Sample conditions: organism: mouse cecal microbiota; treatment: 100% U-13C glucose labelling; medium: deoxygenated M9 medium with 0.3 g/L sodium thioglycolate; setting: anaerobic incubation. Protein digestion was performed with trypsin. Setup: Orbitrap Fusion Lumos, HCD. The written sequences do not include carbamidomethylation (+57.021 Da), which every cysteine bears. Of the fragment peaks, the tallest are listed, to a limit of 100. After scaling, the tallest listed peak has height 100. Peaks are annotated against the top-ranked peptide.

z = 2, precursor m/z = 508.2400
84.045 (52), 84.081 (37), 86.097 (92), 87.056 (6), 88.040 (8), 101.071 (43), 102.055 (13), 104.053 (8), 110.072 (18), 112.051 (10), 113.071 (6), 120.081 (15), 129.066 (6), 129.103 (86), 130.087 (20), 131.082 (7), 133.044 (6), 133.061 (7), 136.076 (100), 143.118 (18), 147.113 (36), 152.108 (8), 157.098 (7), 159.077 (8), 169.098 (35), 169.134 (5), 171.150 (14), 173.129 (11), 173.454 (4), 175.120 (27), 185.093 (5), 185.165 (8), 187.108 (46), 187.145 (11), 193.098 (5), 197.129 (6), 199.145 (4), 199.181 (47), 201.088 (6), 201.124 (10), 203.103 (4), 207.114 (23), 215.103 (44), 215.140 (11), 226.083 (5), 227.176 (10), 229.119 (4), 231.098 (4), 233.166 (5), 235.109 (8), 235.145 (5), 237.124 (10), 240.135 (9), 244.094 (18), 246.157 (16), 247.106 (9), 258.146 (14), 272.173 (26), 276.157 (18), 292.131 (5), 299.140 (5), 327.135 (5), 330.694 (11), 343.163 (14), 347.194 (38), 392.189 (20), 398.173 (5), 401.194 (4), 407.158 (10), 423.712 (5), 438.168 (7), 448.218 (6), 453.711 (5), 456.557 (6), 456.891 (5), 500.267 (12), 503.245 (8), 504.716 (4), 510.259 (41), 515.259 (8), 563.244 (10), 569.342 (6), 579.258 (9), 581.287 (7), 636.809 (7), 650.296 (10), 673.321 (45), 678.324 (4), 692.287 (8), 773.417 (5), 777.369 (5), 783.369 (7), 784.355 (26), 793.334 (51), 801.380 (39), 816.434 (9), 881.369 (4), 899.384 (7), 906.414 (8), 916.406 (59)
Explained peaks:
147.113 → y1
276.157 → y2
347.194 → y3
510.259 → y4
673.321 → y5
801.380 → y6
401.194 → y6++
916.406 → y7
215.103 → b2
343.163 → b3
129.103 → y1-H2O
130.087 → y1-NH3
258.146 → y2-H2O
783.369 → y6-H2O
784.355 → y6-NH3
392.189 → y6-H2O++
899.384 → y7-NH3
187.108 → a2
398.173 → internal-YYA
407.158 → internal-DQY
84.045 → imm. E-H2O
84.081 → imm. K-NH3
88.040 → imm. D
101.071 → imm. Q
102.055 → imm. E
136.076 → imm. Y
Assignment: VDQYYAEK
Est. probability: 99%
Modifications: none
Chemical formula: C46H66N10O16
Precursor mass error: -0.4 ppm
Matched intensity: 50%
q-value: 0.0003
Neutral mass: 1014.465 Da